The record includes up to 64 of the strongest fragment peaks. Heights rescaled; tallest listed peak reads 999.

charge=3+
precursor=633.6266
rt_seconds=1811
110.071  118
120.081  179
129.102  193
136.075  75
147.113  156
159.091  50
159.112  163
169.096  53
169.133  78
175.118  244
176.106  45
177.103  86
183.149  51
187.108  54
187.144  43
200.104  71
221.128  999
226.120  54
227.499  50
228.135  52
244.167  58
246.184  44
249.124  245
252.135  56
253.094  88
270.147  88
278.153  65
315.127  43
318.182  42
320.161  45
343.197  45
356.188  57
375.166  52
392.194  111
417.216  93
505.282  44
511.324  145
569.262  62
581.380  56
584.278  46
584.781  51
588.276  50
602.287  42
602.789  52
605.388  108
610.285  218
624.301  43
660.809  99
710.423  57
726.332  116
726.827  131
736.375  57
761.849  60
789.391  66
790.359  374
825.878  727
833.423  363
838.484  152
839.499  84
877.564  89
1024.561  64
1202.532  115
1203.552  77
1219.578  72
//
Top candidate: TFAGAMTPQEEEEFRR - 0.99
PTMs: none; Formula: C81H123N23O28S; Calculated monoisotopic mass: 1897.8629 Da; Error: -2.6 ppm; Explained intensity: 50%; Bond coverage: 8 of 15; Protein: DNA replication licensing factor MCM5 (MCM5, Q0V8B7); Location: 309-324; Neutral mass: 1897.858 Da
Ions assigned:
120.081	imm. F
175.118	y1
200.104	int(AGA)
221.128	a2
226.120	int(PQ)
249.124	b2
320.161	b3
610.285	y9(2+)
660.809	y10(2+)
726.332	y11(2+)
726.827	y11(2+) isotope
736.375	y5
761.849	y12(2+)
790.359	y13(2+)
825.878	y14(2+)
1202.532	y9-NH3
1219.578	y9

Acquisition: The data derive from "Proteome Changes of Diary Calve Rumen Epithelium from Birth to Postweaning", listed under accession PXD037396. organism=Bos taurus. Sample details: strain: Holstein; material: rumen epithelium. The protein sample was treated with trypsin for digestion. MS2 spectra: HCD, acquired on Q Exactive HF.